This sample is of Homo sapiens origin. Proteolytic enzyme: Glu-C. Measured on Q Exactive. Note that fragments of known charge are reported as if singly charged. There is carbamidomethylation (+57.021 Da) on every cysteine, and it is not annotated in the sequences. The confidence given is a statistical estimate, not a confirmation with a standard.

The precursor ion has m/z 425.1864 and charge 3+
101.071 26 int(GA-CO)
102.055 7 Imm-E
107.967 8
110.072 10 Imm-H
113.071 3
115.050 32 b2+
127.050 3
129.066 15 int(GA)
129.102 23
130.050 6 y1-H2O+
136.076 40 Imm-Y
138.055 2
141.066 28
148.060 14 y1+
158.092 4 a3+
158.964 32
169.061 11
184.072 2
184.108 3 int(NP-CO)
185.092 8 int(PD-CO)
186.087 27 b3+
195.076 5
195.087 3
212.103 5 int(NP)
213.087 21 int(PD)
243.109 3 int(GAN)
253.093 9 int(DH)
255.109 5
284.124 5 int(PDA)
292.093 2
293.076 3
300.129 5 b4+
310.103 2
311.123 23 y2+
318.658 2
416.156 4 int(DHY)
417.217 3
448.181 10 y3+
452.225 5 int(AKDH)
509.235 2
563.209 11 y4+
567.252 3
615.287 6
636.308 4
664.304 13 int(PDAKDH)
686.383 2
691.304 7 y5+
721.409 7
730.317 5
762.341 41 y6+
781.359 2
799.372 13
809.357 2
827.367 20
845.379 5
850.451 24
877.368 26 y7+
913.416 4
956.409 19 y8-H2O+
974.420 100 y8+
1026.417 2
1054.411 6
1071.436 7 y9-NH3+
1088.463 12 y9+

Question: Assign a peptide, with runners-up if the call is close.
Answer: GGANPDAKDHYE
Match confidence: secure